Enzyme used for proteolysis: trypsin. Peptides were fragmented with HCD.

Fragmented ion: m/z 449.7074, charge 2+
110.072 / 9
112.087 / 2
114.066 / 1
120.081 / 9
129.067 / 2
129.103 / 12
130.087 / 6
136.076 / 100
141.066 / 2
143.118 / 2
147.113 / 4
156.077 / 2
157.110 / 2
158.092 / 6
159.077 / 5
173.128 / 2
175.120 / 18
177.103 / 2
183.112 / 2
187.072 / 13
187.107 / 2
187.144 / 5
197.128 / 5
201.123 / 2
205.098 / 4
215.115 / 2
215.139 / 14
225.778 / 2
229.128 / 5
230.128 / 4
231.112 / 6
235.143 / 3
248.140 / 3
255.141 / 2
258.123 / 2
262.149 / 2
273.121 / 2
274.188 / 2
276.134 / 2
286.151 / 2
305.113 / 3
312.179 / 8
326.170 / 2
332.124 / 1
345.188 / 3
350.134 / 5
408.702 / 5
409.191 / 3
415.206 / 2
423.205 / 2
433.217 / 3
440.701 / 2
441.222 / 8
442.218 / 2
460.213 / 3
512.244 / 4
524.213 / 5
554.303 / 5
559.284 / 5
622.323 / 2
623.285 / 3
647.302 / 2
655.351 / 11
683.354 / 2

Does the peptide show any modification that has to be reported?
Yes, the peptide has oxidation on M5.

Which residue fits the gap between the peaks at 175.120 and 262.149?
The spacing of 87.029 matches serine (S), whose residue mass is 87.032.

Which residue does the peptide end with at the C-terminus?
Arginine (R).

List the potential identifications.
QFVDM(ox)SR (prob. 99%)

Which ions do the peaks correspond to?
175.120 (y1); 262.149 (y2); 409.191 (y3); 524.213 (y4); 623.285 (y5); 276.134 (b2); 157.110 (y1-18); 158.092 (y1-17); 345.188 (y3-64); 460.213 (y4-64); 559.284 (y5-64); 258.123 (b2-18); 248.140 (a2); 440.701 (prec-18(2+)); 112.087 (R-17 immonium); 120.081 (F immonium)

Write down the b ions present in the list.
b2.

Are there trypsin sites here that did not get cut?
No, none.